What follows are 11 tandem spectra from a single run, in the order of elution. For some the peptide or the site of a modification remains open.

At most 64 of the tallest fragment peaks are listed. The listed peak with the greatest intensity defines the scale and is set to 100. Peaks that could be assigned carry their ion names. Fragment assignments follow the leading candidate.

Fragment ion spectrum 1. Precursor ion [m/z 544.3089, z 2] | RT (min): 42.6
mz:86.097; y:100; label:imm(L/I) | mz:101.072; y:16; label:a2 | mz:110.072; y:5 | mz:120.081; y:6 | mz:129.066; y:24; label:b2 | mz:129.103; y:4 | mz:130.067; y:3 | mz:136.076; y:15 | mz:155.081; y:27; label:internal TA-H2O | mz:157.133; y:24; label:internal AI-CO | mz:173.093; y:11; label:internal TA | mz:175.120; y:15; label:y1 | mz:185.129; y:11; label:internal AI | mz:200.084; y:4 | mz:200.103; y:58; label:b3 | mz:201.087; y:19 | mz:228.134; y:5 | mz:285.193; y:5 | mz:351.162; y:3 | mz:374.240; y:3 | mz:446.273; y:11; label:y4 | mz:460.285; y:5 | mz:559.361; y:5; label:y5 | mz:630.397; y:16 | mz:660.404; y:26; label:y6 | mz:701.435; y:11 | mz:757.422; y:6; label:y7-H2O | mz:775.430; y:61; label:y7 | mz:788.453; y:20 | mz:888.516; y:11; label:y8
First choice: GAAIDTITAVR
Match confidence: 0.99
Not ruled out: -

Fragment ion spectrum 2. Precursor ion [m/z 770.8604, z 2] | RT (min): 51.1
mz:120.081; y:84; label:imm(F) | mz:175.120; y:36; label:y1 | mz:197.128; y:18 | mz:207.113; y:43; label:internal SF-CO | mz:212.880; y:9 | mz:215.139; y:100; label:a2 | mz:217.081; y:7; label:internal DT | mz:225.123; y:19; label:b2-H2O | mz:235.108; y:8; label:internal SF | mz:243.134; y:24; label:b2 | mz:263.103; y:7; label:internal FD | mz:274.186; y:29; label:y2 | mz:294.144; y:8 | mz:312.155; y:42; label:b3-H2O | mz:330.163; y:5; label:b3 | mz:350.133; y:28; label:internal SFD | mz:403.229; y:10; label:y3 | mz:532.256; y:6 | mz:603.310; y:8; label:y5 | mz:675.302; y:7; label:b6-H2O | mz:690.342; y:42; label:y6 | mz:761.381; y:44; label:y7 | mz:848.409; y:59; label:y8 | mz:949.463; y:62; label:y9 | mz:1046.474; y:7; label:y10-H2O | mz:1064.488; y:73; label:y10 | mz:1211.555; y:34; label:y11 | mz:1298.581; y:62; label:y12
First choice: ELSFDTSASAEEVR
Match confidence: 0.99
Not ruled out: -

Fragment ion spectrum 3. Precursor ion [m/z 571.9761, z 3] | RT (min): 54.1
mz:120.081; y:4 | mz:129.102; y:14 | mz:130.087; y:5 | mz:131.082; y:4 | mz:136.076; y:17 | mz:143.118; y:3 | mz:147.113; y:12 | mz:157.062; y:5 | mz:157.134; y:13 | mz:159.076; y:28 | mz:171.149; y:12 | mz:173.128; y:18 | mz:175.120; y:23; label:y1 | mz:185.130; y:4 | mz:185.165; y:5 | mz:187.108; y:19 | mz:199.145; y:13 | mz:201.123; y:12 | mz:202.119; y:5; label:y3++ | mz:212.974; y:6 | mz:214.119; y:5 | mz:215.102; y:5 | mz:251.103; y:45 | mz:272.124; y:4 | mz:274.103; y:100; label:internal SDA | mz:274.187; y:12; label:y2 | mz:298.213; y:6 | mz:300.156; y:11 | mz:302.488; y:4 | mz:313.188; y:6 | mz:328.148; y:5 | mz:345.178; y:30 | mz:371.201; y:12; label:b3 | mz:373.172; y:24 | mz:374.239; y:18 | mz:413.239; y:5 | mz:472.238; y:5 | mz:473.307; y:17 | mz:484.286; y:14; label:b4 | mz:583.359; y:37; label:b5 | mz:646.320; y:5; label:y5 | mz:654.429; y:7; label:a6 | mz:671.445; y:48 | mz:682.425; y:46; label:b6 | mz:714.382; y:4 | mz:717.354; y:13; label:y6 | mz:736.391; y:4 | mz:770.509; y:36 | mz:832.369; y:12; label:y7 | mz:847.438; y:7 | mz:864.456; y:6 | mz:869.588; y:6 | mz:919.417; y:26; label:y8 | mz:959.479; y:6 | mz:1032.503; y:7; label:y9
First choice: RVDIVVLSDANEEVR
Match confidence: 0.99
Not ruled out: -

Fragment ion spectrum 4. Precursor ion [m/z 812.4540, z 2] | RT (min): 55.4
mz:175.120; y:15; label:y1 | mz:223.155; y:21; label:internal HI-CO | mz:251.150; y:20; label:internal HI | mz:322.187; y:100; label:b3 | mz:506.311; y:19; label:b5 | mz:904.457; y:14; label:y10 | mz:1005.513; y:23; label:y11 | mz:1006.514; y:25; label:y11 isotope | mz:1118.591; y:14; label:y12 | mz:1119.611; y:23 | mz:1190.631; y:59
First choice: IAHIALTGGSMGGAVLR
Match confidence: 0.45
Not ruled out: LAHIALTGGSMGGAVLR - 0.45
The I/L forms fit the peaks equally well.

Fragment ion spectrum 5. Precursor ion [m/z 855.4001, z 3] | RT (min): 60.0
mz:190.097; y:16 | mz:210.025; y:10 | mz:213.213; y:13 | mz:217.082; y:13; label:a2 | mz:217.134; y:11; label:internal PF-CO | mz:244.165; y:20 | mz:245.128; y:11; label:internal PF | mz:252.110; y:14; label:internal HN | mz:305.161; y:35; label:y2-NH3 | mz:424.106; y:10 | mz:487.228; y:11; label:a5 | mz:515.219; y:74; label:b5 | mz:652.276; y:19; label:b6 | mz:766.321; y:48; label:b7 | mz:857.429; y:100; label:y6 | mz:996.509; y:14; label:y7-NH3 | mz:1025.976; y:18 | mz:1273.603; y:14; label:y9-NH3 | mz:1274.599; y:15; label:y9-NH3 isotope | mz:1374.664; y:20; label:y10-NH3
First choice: DEGGRHNPFYTNYRPQFYFR
Match confidence: 0.60
Not ruled out: -

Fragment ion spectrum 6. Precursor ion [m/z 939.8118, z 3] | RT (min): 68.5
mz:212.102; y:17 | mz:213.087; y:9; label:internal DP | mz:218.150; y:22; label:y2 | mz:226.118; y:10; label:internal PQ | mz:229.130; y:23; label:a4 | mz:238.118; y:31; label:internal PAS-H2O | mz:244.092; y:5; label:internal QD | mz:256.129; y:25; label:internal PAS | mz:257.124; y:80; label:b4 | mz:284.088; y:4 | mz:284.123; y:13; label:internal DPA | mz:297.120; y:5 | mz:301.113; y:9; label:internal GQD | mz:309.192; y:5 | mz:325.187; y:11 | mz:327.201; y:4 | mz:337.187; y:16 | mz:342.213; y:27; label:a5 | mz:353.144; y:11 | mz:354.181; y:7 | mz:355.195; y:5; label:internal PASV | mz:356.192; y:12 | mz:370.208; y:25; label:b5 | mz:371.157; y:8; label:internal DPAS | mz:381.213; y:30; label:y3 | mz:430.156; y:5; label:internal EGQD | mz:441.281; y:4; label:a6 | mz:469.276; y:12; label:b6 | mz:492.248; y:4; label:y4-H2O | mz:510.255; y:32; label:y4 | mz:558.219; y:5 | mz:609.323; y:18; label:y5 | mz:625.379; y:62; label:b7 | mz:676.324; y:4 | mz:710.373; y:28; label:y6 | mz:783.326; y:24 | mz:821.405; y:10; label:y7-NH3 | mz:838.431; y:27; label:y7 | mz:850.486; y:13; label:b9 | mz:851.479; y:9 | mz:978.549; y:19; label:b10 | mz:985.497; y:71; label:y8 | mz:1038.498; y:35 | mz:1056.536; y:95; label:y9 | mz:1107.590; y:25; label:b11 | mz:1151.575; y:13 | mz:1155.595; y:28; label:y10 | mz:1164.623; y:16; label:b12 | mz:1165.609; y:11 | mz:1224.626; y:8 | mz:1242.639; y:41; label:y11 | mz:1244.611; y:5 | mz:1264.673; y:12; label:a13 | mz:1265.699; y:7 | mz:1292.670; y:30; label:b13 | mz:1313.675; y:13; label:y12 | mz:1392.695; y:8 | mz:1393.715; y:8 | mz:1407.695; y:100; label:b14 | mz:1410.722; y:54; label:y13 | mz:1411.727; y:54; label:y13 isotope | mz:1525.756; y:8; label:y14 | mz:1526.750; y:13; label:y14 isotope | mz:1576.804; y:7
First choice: GGAAIVRPQQEGQDPASVAFQTVEYAK
Match confidence: 0.99
Not ruled out: -

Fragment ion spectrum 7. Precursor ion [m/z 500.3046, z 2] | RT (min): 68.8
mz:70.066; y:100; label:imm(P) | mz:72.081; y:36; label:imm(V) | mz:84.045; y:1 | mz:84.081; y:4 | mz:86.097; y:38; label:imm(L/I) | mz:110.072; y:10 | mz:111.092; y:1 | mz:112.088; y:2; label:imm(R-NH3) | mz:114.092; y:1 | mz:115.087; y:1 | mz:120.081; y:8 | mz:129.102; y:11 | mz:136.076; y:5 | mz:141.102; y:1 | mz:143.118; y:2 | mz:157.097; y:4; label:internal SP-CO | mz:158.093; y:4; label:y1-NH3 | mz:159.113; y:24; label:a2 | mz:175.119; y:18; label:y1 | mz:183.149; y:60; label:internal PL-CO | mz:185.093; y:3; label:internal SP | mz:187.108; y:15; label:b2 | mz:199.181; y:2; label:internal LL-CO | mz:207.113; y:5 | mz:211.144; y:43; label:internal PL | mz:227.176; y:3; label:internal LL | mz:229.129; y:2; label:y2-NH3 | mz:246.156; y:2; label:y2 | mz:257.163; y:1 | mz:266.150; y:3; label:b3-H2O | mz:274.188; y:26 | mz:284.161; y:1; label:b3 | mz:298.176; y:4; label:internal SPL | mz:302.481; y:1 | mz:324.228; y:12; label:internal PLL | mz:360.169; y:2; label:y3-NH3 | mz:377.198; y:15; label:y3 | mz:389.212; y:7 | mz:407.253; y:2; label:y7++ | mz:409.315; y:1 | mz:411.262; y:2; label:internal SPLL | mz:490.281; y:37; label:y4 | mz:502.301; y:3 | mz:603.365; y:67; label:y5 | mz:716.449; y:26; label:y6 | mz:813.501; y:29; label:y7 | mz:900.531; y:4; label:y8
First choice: VSPLLIMAR
Match confidence: 0.99
Not ruled out: -

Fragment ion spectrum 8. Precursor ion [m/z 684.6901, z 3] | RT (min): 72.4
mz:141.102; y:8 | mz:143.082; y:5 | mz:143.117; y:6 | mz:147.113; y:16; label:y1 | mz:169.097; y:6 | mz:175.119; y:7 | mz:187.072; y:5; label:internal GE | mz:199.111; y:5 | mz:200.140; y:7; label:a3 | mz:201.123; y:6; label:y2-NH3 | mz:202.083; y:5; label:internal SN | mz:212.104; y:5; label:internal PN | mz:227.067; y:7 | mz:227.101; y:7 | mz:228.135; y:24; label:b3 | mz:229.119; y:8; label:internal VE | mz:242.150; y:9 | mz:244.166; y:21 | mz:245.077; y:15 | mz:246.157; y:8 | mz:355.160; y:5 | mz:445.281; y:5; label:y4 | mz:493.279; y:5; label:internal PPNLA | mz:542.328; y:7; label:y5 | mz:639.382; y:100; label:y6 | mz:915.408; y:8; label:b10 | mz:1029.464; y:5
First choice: AGVVESGEADLASNIPPNLAK
Match confidence: 0.90
Not ruled out: -

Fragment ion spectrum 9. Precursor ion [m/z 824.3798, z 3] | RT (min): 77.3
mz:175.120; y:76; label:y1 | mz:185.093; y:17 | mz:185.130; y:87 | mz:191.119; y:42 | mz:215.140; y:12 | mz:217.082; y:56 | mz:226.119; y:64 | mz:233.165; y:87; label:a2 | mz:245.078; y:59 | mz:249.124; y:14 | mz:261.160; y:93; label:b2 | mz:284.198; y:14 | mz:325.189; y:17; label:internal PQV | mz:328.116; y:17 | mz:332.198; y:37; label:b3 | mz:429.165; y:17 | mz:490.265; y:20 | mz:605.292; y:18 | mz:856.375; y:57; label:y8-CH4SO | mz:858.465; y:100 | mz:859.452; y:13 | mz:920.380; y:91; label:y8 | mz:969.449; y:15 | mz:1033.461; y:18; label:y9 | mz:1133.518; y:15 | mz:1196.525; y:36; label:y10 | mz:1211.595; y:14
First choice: IFAFENGGDPQVYIGSADM(+15.99)MHR
Match confidence: 0.65
Not ruled out: IFAFENGGDPQVYIGSADMM(+15.99)HR - 0.25
Localization is not certain.

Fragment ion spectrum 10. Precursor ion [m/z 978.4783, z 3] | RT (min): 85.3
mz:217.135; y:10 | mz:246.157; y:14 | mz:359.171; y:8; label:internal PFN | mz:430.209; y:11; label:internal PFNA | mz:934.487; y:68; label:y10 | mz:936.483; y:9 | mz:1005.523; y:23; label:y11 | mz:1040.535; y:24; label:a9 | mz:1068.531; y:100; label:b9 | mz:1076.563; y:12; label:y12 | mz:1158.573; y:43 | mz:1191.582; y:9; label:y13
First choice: DQETREPLVPFNASGTDAAPMGAFAAAAK
Match confidence: 0.60
Not ruled out: -

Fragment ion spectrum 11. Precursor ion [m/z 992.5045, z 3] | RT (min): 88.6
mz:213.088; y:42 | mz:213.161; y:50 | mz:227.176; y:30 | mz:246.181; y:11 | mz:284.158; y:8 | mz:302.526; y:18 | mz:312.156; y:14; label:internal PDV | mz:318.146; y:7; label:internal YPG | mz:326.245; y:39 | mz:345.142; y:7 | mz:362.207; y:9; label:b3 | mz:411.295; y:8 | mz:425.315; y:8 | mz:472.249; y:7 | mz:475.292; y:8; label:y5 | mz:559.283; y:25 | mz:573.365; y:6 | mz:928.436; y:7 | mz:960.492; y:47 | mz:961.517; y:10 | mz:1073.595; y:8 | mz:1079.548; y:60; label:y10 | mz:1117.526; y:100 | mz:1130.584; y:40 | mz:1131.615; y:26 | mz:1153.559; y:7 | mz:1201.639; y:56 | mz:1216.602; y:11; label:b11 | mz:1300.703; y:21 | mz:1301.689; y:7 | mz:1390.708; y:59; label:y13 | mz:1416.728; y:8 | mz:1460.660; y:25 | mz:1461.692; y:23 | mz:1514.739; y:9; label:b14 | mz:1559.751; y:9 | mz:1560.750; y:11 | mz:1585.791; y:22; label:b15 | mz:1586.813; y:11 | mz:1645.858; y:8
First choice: VVYPGFEHVSTAQVAPDVPC(+57.02)VTFAGLSK
Match confidence: 0.60
Not ruled out: -
Likely co-fragmented peptide: VLIVVEDVPQFADSPAER/2 at m/z 992.52, with 213.161 = b2, 326.245 = b3, 472.249 = y4, 559.283 = y5, 1117.526 = y10, 1460.660 = y13

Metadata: The origin of the sample is Microbacterium sp. The sample: strain: HG3. Digestion: trypsin. Which instrument? Q Exactive HF.